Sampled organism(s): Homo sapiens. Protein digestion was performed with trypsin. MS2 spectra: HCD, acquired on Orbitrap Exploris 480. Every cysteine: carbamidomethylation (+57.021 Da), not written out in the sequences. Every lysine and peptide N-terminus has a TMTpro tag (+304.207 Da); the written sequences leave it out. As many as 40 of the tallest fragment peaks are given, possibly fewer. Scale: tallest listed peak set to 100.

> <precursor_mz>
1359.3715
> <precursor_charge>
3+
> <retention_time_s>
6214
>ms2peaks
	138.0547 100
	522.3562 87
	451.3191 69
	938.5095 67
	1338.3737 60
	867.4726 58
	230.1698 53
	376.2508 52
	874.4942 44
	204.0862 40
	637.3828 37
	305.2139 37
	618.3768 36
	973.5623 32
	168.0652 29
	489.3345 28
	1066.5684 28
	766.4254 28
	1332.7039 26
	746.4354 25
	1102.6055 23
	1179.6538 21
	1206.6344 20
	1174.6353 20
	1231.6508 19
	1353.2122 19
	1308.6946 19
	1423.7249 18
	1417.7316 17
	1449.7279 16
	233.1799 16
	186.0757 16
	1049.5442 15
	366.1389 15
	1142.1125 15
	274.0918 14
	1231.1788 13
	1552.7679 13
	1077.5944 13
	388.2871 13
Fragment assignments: y1 at 451.32; y2 at 522.36; y3 at 637.38; y4 at 766.43; y5 at 867.47; y6 at 938.51; y7 at 1066.57; y8 at 1179.65; y9 at 1308.69; y10 at 1423.72; y11 at 1552.77; b1 at 376.25; b2 at 489.33; b3 at 618.38; b4 at 746.44; b5 at 874.49; b6 at 973.56; b7 at 1102.61; b8 at 1231.65; y7-NH3 at 1049.54; tag ion at 305.21
Suggested sequence: ALEQQVEEM[+15.9949]KTQLEELEDELQATEDAK (99%)
Modifications: oxidation on M9 | Precursor error: -1.2 ppm | Matched intensity: 59% | Bonds covered: 19 of 26 | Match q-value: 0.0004 | Source protein: Myosin-9 (MYH9, P35579) | Organism: Homo sapiens | Neutral mass: 4075.093 Da | Order not fixed by the main ion series: M9-L16